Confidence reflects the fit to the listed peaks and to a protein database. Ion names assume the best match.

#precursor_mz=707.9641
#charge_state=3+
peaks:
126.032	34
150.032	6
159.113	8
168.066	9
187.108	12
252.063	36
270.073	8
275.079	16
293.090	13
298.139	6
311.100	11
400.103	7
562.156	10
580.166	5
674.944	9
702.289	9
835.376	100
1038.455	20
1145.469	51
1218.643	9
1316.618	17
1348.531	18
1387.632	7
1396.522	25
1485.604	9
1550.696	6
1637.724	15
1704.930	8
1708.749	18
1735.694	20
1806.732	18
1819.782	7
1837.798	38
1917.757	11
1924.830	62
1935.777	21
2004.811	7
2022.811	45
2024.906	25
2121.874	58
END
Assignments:
y11: 1348.531
y12 +H: 1485.604
y14 +SY: 1735.694
y15 +A: 1806.732
y16 +E: 1935.777
y17 +S: 2022.811
y17^3: 674.944
b2 +VS: 187.108
y12-98: 1387.632
y13-98: 1550.696
y14-98: 1637.724
y15-98: 1708.749
y16-98: 1837.798
y16-18: 1917.757
y17-98: 1924.830
y17-18: 2004.811
b3-18: 298.139
a2: 159.113
precursor-17^3: 702.289
precursor: 2121.874
Candidate peptides:
1. VSEASYHTSDSDS[Phospho]PEKFR	very weak
2. VSEASYHTS[Phospho]DSDSPEKFR	very weak
3. VSEASYHTSDS[Phospho]DSPEKFR	very weak
4. VSEASYHT[Phospho]SDSDSPEKFR	very weak
Precursor neutral mass: 2120.870 Da

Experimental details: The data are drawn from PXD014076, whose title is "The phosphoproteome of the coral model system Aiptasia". Material from Exaiptasia diaphana was analysed. Conditions of this sample: material: whole anemones; extract: TiO2 phosphopeptide enrichment after high pH fractionation. The digest was prepared with trypsin. Fragment peaks have been charge-reduced to 1+ wherever their charge could be determined.